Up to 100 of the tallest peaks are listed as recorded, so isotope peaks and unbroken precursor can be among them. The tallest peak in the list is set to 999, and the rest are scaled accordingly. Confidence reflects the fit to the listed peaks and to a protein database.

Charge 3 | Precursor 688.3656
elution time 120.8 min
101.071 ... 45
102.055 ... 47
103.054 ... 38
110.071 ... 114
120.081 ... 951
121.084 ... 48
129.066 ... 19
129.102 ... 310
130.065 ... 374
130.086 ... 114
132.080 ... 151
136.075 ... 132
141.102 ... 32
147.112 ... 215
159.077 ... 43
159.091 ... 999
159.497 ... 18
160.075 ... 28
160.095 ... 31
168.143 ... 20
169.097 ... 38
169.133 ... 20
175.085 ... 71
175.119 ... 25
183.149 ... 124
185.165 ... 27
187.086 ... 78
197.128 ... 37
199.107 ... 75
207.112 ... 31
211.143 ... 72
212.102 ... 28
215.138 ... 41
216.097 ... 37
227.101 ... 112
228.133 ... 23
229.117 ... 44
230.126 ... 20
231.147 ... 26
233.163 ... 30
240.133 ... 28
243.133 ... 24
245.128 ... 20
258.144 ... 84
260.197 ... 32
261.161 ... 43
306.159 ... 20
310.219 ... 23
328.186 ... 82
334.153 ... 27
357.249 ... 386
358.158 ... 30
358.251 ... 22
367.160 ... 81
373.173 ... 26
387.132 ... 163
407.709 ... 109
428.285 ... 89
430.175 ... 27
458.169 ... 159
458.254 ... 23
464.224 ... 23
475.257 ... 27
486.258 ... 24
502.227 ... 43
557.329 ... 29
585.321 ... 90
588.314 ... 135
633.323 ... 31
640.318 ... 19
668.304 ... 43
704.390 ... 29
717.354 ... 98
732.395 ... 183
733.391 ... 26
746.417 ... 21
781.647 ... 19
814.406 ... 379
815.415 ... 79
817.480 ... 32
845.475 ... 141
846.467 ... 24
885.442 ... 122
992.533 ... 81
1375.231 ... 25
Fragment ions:
ion	m/z
imm(E)	102.055
imm(F)	120.081
imm(F) iso1	121.084
y1-H2O	129.102
y1-NH3	130.086
internal-AP-CO	141.102
y1	147.112
imm(W)	159.091
imm(W) iso1	160.095
internal-AP	169.097
internal-PL-CO	183.149
b3(2+)	187.086
internal-PE-CO	199.107
internal-PL	211.143
internal-PE	227.101
internal-DL	229.117
internal-FI-CO	233.163
b2-H2O	240.133
b2	258.144
y2	260.197
internal-FI	261.161
internal-FW-CO	306.159
internal-DLV	328.186
internal-FW	334.153
y3	357.249
internal-EDL	358.158
y3 iso1	358.251
b3	373.173
internal-PEC[Carbamidomethyl]	387.132
y7(2+)	407.709
y4	428.285
internal-APEC[Carbamidomethyl]	458.169
internal-DLVF	475.257
b4	486.258
a5	557.329
b5	585.321
y5	588.314
internal-PEC[Carbamidomethyl]APL	668.304
a6	704.390
y6	717.354
b6	732.395
y7	814.406
y7 iso1	815.415
a7	817.480
b7	845.475
y8	885.442
b8	992.533
Top candidate: KEDLVFIFWAPEC[Carbamidomethyl]APLK
Chance of being right: 0.99
Modified residues: carbamidomethylation on C13
Chemical formula: C99H147N21O25S
Calculated mass: 2062.0598 Da
Matched intensity: 77%
Backbone bonds with an ion: 15 of 16
Protein match: ADF-H domain-containing protein (MANF, A0ABI7ZQ15)
Position in protein: 140-156
Species: Felis catus
Stretches of unproven order: K1-E2

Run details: The sample was obtained from Felis catus. Resource study building a PeptideAtlas of the domestic cat proteome from immortalized feline cell lines, several tissues and serum using DDA proteomics. Tissues come from a single healthy cat, acquired as technical replicate runs; the aim is identification coverage, not comparison between groups. Tissue homogenized in 8 M urea, reduced (TCEP), alkylated (iodoacetamide), trypsin digested, C18 cleaned; nanoLC DDA on Q Exactive HF, mostly 4 h gradients, three replicate runs per tissue. Conditions of this sample: material: brain tissue; health: healthy. Enzyme: trypsin. Spectra were recorded on Q Exactive HF using HCD fragmentation.